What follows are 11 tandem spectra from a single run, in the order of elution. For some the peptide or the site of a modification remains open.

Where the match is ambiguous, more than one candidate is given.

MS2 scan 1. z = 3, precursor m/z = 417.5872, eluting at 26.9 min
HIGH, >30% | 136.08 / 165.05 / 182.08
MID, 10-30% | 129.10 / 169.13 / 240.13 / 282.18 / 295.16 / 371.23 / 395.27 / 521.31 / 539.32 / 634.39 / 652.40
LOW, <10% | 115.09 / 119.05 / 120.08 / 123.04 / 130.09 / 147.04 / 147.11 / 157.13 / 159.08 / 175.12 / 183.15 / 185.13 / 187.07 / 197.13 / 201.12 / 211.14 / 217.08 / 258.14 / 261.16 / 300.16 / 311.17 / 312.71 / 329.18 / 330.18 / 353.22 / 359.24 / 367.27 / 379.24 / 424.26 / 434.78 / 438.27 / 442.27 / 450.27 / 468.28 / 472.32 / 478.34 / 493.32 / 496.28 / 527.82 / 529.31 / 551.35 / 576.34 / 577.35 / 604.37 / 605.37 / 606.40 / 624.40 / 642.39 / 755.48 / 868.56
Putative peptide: PVGELILRPEK
Conf.: strong
Next best: -
Molecular formula: C57H99N15O16
Backbone bonds with an ion: 7 of 10
Fragment ions:
- y1-H2O, 129.10
- y1-NH3, 130.09
- y1, 147.11
- a2, 169.13
- b2, 197.13
- y2-H2O, 258.14
- y7²⁺, 434.78
- a5, 468.28
- b5, 496.28
- y9²⁺, 527.82
- y4, 529.31
- y10²⁺, 577.35
- y5, 642.39
- y6, 755.48
- y7, 868.56

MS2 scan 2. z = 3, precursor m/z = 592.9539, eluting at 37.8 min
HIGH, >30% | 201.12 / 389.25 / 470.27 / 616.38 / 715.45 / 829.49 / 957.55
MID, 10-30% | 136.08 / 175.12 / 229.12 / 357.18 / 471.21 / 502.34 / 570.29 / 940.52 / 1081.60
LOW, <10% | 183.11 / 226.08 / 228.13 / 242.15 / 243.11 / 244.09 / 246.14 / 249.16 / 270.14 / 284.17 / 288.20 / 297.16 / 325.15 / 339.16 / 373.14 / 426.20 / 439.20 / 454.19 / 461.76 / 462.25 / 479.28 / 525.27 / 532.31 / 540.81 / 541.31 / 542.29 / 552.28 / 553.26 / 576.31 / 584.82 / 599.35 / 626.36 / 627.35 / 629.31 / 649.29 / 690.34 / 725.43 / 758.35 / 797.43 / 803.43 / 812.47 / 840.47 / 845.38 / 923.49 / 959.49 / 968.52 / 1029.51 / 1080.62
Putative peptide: YLDQEVALSEDMVHK
Conf.: moderate
Next best: -
Fragment ions:
- imm(Y), 136.08
- a2, 249.16
- y2, 284.17
- y5, 629.31
- b5, 649.29
- y6, 758.35
- y7, 845.38
- y9, 1029.51

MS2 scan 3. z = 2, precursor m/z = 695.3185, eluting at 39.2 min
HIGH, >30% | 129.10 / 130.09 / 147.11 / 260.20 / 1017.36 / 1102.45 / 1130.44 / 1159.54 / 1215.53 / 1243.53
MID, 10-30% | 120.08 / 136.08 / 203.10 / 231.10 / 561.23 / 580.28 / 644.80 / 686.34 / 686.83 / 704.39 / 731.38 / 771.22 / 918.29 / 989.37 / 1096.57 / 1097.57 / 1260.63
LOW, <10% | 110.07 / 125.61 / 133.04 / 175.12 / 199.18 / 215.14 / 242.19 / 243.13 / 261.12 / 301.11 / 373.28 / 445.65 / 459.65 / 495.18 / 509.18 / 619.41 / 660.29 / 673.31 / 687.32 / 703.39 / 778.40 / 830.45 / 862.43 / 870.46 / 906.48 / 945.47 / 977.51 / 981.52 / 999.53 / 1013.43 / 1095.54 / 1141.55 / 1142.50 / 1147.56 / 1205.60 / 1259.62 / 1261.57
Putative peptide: TEC(+57.02)ENDFVLIK with a sodium ion in place of a proton (+21.982 Da); the site is not settled
Conf.: strong
Next best: -
Fragment ions:
- imm(F), 120.08
- y1-H2O, 129.10
- y1-NH3, 130.09
- imm(C(cam)), 133.04
- y1, 147.11
- a2, 203.10
- b2, 231.10
- y2-H2O, 242.19
- y2, 260.20
- y3, 373.28
- y9²⁺, 580.28
- y5, 619.41
- y10²⁺, 644.80
- b6, 771.22
- b7, 918.29
- a8, 989.37
- b8, 1017.36
- a9, 1102.45
- b9, 1130.44
- y9, 1159.54
- a10, 1215.53
- b10, 1243.53

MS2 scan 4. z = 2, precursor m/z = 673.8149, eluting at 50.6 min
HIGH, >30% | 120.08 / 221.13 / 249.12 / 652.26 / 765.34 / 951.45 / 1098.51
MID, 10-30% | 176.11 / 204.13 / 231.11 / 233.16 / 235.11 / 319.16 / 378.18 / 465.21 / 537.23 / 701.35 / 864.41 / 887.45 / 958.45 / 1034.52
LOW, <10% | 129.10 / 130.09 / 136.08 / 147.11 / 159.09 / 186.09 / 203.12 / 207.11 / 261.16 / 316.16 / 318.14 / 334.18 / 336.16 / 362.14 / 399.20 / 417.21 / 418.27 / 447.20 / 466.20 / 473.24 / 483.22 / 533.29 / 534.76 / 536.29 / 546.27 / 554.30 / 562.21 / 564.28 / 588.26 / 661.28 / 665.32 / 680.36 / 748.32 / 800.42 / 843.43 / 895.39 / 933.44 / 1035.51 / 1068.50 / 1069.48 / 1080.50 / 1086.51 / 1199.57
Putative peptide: FTFSVLDAM(+15.99)N(+0.98)GK
Conf.: very strong
Next best: -
Molecular formula: C60H91N13O20S
Backbone bonds with an ion: 11 of 11
From protein: Malate dehydrogenase (F2P81_001675, A0A2U9AZG3)
Residues: 257-268
Fragment ions:
- imm(F), 120.08
- y1-H2O, 129.10
- y1-NH3, 130.09
- y1, 147.11
- y2, 204.13
- int(FS-CO), 207.11
- a2, 221.13
- b2-H2O, 231.11
- int(FS), 235.11
- b2, 249.12
- int(FSV-H2O), 316.16
- int(TFS-H2O), 318.14
- y3, 319.16
- int(FSV), 334.18
- int(TFS), 336.16
- b3-H2O, 378.18
- b4-H2O, 465.21
- y4, 466.20
- y5-CH4SO, 473.24
- b4, 483.22
- y5, 537.23
- b5-H2O, 564.28
- y6-CH4SO, 588.26
- y6, 652.26
- y7-CH4SO, 701.35
- y7-NH3, 748.32
- y7, 765.34
- y8-CH4SO, 800.42
- y8, 864.41
- y9-CH4SO, 887.45
- y9-H2O, 933.44
- y9, 951.45
- y10-CH4SO, 1034.52
- y10-H2O, 1080.50
- y10, 1098.51
- y11, 1199.57

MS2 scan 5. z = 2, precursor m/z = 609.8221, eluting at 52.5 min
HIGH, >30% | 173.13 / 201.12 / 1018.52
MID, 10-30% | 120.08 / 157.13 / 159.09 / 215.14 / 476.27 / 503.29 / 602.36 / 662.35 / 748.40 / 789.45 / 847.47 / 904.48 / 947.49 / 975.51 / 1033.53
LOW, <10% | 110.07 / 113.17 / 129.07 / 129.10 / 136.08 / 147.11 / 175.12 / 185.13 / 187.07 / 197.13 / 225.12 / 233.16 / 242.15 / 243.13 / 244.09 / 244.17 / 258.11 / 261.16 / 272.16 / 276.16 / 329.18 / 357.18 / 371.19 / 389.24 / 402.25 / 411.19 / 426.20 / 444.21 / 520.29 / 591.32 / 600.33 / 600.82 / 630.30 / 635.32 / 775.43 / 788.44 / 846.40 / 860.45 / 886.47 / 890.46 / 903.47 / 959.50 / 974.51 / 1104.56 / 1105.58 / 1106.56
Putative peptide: SLAGDIWSLEK
Conf.: very strong
Next best: -
Molecular formula: C55H87N13O18
Backbone bonds with an ion: 9 of 10
From protein: Transferrin receptor protein 1 (C8B, A0A2U9BKI9)
Residues: 761-771
Fragment ions:
- int(AG), 129.07
- y1-H2O, 129.10
- y1, 147.11
- int(LA-CO), 157.13
- imm(W), 159.09
- a2, 173.13
- int(LA), 185.13
- b2, 201.12
- int(LE-CO), 215.14
- int(LE-H2O), 225.12
- int(LAG), 242.15
- int(LE), 243.13
- int(AGD), 244.09
- a3, 244.17
- b3, 272.16
- y2, 276.16
- b4, 329.18
- int(LAGD), 357.18
- y3, 389.24
- b5-H2O, 426.20
- b5, 444.21
- y4, 476.27
- parent-H2O²⁺, 600.82
- y5, 662.35
- y6, 775.43
- y7, 890.46
- y8, 947.49
- y9, 1018.52

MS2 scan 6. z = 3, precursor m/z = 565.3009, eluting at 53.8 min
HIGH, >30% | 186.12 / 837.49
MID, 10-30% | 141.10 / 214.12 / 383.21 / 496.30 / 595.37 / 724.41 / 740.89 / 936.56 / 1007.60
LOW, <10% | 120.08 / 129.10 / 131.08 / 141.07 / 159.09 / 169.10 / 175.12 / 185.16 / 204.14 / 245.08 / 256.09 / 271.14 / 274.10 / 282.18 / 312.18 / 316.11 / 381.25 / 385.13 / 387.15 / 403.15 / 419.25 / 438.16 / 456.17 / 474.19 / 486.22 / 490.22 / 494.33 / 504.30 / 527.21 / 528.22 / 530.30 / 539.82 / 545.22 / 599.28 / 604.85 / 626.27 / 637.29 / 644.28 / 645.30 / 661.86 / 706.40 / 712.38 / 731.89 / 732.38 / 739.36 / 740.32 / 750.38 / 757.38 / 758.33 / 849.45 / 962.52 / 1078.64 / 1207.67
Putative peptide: (+57.02)-GVGTDEAAVIEVLAHR
Conf.: moderate
Next best: -
Fragment ions:
- y1, 175.12
- a2, 186.12
- b2, 214.12
- int(DE), 245.08
- int(GTD-H2O), 256.09
- b3, 271.14
- int(GTD), 274.10
- y2, 312.18
- int(DEA), 316.11
- y3, 383.21
- int(DEAA), 387.15
- int(GTDE), 403.15
- y7²⁺, 419.25
- y4, 496.30
- y9²⁺, 504.30
- y10²⁺, 539.82
- y5, 595.37
- y12²⁺, 661.86
- y6-H2O, 706.40
- y13²⁺, 712.38
- y6, 724.41
- y14-H2O²⁺, 731.89
- y14-NH3²⁺, 732.38
- b8-H2O, 740.32
- y14²⁺, 740.89
- b8, 758.33
- y7, 837.49
- y8, 936.56
- y9, 1007.60
- y10, 1078.64
- y11, 1207.67

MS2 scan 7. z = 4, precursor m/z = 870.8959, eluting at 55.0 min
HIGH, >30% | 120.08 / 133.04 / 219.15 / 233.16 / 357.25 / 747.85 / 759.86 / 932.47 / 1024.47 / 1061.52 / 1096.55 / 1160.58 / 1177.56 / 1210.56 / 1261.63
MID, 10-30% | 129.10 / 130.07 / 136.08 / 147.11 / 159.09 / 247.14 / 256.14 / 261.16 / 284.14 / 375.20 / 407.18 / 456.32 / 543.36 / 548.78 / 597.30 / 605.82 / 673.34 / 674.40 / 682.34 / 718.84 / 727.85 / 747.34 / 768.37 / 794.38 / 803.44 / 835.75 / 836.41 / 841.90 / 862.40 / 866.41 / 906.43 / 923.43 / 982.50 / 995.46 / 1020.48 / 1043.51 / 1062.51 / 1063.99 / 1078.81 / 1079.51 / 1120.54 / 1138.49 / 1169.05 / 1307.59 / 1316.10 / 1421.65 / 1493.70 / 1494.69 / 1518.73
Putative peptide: VFC(+57.02)GSANLGETSVNHNNANPWWTEEFSHFK picked at isotope +1
Conf.: strong
Next best: -
Molecular formula: C155H215N43O48S
Backbone bonds with an ion: 10 of 29
Fragment ions:
- imm(F), 120.08
- y1-H2O, 129.10
- imm(C(cam)), 133.04
- y1, 147.11
- imm(W), 159.09
- a2, 219.15
- b2, 247.14
- b3, 407.18
- y11²⁺, 747.34
- y11²⁺ 13C, 747.85
- y6, 794.38
- b9, 906.43
- y7, 923.43
- y8, 1024.47
- y9, 1210.56
- y22-NH3²⁺, 1307.59
- y22²⁺, 1316.10
- y11, 1493.70

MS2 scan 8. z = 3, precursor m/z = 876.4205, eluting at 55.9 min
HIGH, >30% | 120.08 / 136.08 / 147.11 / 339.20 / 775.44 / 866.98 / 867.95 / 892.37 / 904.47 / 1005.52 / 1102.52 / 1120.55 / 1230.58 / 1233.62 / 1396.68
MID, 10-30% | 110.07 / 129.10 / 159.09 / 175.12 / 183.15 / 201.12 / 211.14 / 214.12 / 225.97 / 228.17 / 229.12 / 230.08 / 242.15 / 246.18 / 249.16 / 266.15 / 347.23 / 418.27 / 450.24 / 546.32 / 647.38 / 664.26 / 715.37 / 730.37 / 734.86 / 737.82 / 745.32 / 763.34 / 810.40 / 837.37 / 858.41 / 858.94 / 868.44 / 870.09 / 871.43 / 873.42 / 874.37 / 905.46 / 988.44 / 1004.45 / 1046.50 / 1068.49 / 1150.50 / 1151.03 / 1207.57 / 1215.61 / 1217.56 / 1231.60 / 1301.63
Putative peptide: VESSC(+57.02)SLEPLQYLDTEQTQATVK picked at isotope +1
Conf.: strong
Next best: VESSC(+57.02)SLEPLQ(+0.98)YLDTEQTQATVK - very weak
The 1 Da shift has two readings: isotope or deamidation.
Molecular formula: C111H180N28O43S
Backbone bonds with an ion: 16 of 22
Fragment ions under the best match:
- y1-H2O, 129.10
- imm(Y), 136.08
- y1, 147.11
- int(PL-CO), 183.15
- a2, 201.12
- int(PL), 211.14
- y2-H2O, 228.17
- b2, 229.12
- int(LQ), 242.15
- y2, 246.18
- int(PLQ), 339.20
- y3, 347.23
- y4, 418.27
- y5, 546.32
- y6, 647.38
- int(PLQYLD), 730.37
- b7-H2O, 745.32
- b7, 763.34
- y7, 775.44
- y15-H2O²⁺, 858.94
- y15²⁺, 867.95
- parent-H2O³⁺, 870.09
- b8-H2O, 874.37
- b8, 892.37
- y8, 904.47
- y9, 1005.52
- b10, 1102.52
- y10, 1120.55
- y11-H2O, 1215.61
- b11, 1230.58
- y11, 1233.62
- y12, 1396.68

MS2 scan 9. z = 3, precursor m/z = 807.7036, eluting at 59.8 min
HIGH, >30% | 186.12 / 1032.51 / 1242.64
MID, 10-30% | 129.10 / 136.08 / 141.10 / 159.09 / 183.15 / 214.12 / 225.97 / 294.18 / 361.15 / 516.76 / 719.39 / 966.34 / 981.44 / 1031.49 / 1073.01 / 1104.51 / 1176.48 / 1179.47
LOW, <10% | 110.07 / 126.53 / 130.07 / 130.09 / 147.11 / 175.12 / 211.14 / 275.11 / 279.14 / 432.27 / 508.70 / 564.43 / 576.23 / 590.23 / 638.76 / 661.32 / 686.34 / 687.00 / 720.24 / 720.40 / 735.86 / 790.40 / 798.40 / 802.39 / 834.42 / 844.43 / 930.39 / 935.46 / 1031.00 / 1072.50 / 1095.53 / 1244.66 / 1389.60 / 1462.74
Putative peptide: (+57.02)-GVM(+15.99)VC(+57.02)DSHGYPLPTDWTWVK
Conf.: weak
Next best: -
Fragment ions:
- imm(H), 110.07
- y1-H2O, 129.10
- y1-NH3, 130.09
- imm(Y), 136.08
- y1, 147.11
- imm(W), 159.09
- int(PL-CO), 183.15
- a2, 186.12
- int(PL), 211.14
- b2, 214.12
- b3, 361.15
- y3, 432.27
- b9²⁺, 508.70
- y8²⁺, 516.76
- b10²⁺, 590.23
- b11²⁺, 638.76
- y5, 719.39
- y6, 834.42
- y7, 935.46
- y16²⁺, 981.44
- y8, 1032.51
- y18-CH4SO²⁺, 1072.50
- y18-CH4SO²⁺ 13C, 1073.01
- y18²⁺, 1104.51
- b10, 1179.47
- y10, 1242.64
- b12, 1389.60
- y12, 1462.74

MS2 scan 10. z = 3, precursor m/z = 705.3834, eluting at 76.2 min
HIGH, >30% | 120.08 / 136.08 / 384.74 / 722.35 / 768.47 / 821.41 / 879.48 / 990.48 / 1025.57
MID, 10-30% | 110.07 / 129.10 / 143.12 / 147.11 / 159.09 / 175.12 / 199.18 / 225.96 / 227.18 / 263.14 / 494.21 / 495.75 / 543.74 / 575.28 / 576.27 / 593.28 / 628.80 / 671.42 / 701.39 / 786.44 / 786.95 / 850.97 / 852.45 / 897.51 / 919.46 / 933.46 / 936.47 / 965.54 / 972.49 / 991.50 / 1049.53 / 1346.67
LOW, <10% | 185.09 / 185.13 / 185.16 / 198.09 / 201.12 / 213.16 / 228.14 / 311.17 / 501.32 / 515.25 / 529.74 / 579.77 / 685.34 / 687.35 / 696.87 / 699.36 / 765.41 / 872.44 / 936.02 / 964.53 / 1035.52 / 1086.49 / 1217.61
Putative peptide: no reliable match

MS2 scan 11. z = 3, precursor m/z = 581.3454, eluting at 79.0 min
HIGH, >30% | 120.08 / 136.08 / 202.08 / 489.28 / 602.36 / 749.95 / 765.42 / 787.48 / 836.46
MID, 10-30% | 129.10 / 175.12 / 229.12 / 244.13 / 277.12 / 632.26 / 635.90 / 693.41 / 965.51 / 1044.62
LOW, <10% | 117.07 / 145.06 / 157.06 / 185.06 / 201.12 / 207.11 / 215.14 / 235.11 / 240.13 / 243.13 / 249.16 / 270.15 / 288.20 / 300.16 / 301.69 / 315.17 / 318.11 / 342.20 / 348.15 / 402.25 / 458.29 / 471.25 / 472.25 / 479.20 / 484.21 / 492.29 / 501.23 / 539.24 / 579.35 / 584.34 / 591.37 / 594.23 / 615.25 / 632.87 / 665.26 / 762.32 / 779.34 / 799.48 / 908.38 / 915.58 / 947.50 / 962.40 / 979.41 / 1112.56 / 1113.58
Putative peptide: SGVLDLLEKPVVAFVR
Conf.: very strong
Next best: -
Molecular formula: C81H136N20O22
Backbone bonds with an ion: 10 of 15
Fragment ions:
- a2, 117.07
- imm(F), 120.08
- b2, 145.06
- y1, 175.12
- b3, 244.13
- int(LDL), 342.20
- y8²⁺, 458.29
- y4, 492.29
- y10²⁺, 579.35
- y11²⁺, 635.90
- y12²⁺, 693.41
- y13²⁺, 749.95
- y7, 787.48
- y14²⁺, 799.48
- y8, 915.58
- y9, 1044.62

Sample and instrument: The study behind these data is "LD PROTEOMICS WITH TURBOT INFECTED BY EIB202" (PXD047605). The sample under study is from Scophthalmus maximus. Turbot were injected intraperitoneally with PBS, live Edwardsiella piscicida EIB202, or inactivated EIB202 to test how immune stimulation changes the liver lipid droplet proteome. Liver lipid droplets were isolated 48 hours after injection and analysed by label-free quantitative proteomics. Sample conditions: material: liver lipid droplets; time: 48 hours post-injection; treatment: PBS injection (control). The peptides come from proteins digested with trypsin. Recorded with HCD fragmentation (instrument: Q Exactive HF).